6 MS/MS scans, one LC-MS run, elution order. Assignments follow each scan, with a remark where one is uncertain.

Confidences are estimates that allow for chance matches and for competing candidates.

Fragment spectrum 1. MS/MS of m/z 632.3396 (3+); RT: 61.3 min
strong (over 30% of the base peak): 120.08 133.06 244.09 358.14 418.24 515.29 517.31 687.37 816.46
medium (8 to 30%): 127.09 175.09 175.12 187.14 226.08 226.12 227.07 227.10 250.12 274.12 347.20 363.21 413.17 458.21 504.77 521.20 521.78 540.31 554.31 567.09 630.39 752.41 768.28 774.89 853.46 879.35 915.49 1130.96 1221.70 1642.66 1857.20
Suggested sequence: LSGHPFLTPEGELVAATR [90%]
Modified residues: none
Species: Candidatus Thiodictyon
Order taken from the database: L1-L7, P9-E10, G11-E12, A16-T17
Assignments:
* 120.08 = imm. F
* 175.12 = y1
* 347.20 = y3
* 413.17 = int. PEGE
* 418.24 = y4
* 517.31 = y5
* 521.78 = y10 2+
* 630.39 = y6
* 752.41 = b7
* 816.46 = y8
* 853.46 = b8

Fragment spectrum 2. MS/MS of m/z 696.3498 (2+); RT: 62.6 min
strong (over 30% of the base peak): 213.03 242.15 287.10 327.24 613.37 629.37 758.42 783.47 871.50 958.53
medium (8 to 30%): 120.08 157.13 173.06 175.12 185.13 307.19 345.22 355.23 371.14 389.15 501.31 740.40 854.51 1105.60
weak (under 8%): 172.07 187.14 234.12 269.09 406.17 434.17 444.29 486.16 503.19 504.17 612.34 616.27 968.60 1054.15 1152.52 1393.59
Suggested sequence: DGNFSIEQGVGIR [99%]
Modified residues: none
Species: Candidatus Thiodictyon
Order taken from the database: D1-G2, G11-I12
Assignments:
* 120.08 = imm. F
* 172.07 = int. GN
* 173.06 = b2
* 175.12 = y1
* 269.09 = b3-H2O
* 287.10 = b3
* 345.22 = y3
* 406.17 = a4
* 434.17 = b4
* 444.29 = y4
* 501.31 = y5
* 503.19 = b5-H2O
* 504.17 = b5-NH3
* 612.34 = y6-NH3
* 616.27 = b6-H2O
* 629.37 = y6
* 740.40 = y7-H2O
* 758.42 = y7
* 871.50 = y8
* 958.53 = y9
* 1105.60 = y10

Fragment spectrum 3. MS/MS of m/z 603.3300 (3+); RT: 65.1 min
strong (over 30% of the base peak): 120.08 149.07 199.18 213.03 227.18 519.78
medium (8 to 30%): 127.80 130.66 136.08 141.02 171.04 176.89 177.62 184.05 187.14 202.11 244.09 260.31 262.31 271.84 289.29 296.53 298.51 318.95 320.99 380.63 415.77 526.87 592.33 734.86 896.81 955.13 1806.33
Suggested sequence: ILIIDDSPANIHIM(+15.99)AR [60%]; or anything else [40%]
Assignments:
* 199.18 = a2
* 227.18 = b2
* 519.78 = y9 2+
* 734.86 = y13 2+

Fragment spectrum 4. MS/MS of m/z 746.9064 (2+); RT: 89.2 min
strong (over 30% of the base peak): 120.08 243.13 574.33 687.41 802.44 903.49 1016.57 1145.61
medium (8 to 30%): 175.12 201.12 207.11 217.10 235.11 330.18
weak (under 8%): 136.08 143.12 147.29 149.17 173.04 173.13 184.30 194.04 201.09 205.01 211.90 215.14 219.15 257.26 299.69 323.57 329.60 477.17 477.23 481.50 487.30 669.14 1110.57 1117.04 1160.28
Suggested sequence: FSIELTDLSQAIR [99%]
Modified residues: none
Species: Candidatus Thiodictyon
Order taken from the database: F1-S2, Q10-I12
Assignments:
* 120.08 = imm. F
* 173.13 = int. SI-CO
* 175.12 = y1
* 201.12 = int. SI
* 207.11 = a2
* 215.14 = int. LT
* 217.10 = b2-H2O
* 235.11 = b2
* 243.13 = int. IE
* 330.18 = b3-H2O
* 477.23 = b4
* 487.30 = y4
* 574.33 = y5
* 687.41 = y6
* 802.44 = y7
* 903.49 = y8
* 1016.57 = y9
* 1145.61 = y10

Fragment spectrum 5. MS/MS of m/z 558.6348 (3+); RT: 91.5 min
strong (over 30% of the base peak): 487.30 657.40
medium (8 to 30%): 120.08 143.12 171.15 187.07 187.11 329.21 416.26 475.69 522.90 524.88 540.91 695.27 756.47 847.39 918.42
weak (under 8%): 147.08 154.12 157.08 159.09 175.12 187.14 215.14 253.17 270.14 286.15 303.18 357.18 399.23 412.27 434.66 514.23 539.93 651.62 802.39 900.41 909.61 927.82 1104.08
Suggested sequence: VSTIEMGEAVVAALRQ [99%]
Modified residues: none
Species: Candidatus Thiodictyon
Order taken from the database: V1-S2, T3-E8, V11-A12
Assignments:
* 147.08 = y1
* 187.07 = int. GE
* 187.11 = b2
* 187.14 = int. TI-CO
* 215.14 = int. TI
* 270.14 = b3-H2O
* 286.15 = y2-NH3
* 303.18 = y2
* 329.21 = y6 2+
* 357.18 = int. GEAV
* 399.23 = y3-NH3
* 412.27 = int. AALR
* 416.26 = y3
* 487.30 = y4
* 657.40 = y6
* 756.47 = y7
* 847.39 = b8
* 900.41 = b9-H2O
* 918.42 = b9

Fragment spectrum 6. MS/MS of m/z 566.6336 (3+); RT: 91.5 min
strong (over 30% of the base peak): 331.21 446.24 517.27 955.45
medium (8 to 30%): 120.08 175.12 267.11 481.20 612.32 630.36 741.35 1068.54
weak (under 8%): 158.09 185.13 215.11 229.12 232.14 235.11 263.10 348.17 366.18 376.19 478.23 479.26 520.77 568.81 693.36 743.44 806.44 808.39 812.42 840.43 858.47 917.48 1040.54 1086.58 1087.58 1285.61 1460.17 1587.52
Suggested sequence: FDLVHEVDLIADVGR [99%]
Modified residues: none
Species: Candidatus Thiodictyon
Order taken from the database: F1-D2, V4-H5
Assignments:
* 120.08 = imm. F
* 158.09 = y1-NH3
* 175.12 = y1
* 185.13 = int. IA
* 215.11 = y2-NH3
* 229.12 = int. DL
* 232.14 = y2
* 235.11 = a2
* 263.10 = b2
* 267.11 = int. HE
* 331.21 = y3
* 348.17 = int. VHE-H2O
* 366.18 = int. VHE
* 376.19 = b3
* 446.24 = y4
* 478.23 = b8 2+
* 479.26 = int. LVHE
* 481.20 = int. HEVD
* 517.27 = y5
* 612.32 = b5
* 630.36 = y6
* 741.35 = b6
* 743.44 = y7
* 840.43 = b7
* 858.47 = y8
* 955.45 = b8
* 1040.54 = a9
* 1068.54 = b9
* 1086.58 = y10

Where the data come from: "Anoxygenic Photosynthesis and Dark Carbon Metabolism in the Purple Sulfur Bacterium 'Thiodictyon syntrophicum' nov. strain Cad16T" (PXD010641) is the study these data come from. The specimen is from Candidatus Thiodictyon syntrophicum str. Cad16. Experimental condition: strain: Cad16T; genome: GCA_002813775.1; material: cells from in situ dialysis bag culture; medium: autotrophic Pfennig's medium II; setting: Lake Cadagno chemocline, in situ. Digestion: trypsin. The mass spectrometer used was Q Exactive, with HCD as the fragmentation method.